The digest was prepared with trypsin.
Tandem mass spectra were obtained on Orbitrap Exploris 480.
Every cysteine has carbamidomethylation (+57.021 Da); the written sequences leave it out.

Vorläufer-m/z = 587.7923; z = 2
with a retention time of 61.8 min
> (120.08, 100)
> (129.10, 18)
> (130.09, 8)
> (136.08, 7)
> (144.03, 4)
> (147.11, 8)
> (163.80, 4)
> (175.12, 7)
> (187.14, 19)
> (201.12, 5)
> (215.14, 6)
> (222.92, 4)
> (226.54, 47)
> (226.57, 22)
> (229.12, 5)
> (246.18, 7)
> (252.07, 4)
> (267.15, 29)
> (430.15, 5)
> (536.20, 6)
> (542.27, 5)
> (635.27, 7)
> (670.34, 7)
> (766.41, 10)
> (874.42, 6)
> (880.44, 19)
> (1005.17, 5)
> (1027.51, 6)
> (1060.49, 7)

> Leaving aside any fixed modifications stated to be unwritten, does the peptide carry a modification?
No reportable modification.

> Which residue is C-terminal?
It is lysine (K).

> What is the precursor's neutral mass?
The calculation (m/z − 1.00728) × 2 returns 1173.570 Da.

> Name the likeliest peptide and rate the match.
FFNYEEVVK - firm

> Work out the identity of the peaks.
120.08 is immonium F, 129.10 is y1-18, 130.09 is y1-17, 136.08 is immonium Y, 147.11 is y1, 201.12 is int EV-28, 229.12 is int EV, 246.18 is y2, 267.15 is a2, 536.20 is int NYEE, 766.41 is y6, 880.44 is y7, 1027.51 is y8